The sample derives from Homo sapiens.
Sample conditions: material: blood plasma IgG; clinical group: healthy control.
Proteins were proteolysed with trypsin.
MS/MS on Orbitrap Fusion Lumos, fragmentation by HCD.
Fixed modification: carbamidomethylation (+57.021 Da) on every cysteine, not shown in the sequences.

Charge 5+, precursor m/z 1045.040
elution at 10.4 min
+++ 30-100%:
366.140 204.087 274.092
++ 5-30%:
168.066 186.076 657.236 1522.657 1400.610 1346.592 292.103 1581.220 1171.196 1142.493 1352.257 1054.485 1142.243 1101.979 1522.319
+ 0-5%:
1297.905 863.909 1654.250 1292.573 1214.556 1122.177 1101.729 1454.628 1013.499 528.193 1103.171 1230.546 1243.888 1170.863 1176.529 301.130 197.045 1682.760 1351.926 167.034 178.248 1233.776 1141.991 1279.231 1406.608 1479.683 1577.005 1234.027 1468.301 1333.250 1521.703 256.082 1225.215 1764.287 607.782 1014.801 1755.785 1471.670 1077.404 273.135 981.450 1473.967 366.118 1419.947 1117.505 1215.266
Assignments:
1117.505: y9
1214.556: y10 +P
607.782: y10²⁺
863.909: y14²⁺
1013.499: y17²⁺ +VTV
301.130: b2 +HY
273.135: a2
168.066: HexNAc-2H2O oxonium
186.076: HexNAc-H2O oxonium
204.087: HexNAc oxonium
274.092: NeuAc-H2O oxonium
292.103: NeuAc oxonium
366.140: HexHexNAc oxonium
528.193: Hex2HexNAc oxonium
657.236: HexHexNAcNeuAc oxonium
1054.485: Y1³⁺
1103.171: Y1+Fuc³⁺
1122.177: Y2³⁺
1170.863: Y2+Fuc³⁺
1479.683: Y0²⁺
1581.220: Y1²⁺
1654.250: Y1+Fuc²⁺
1682.760: Y2²⁺
1755.785: Y2+Fuc²⁺
1171.196: Y2+Fuc³⁺ iso1
Candidate sequences: {"HYTN[+2262.8143]SSQDVTVPCRVPPPPPCCHPR": "90%"}
Mods: an N-glycan of composition HexNAc5Hex5Fuc1NeuAc1 on N4
Theoretical neutral mass: 5220.1626 Da
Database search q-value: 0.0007
Precursor neutral mass: 5220.164 Da
Residues the ladder does not order: H1-Y2, T3-D8, V9-V11, P12-V15, P17-R25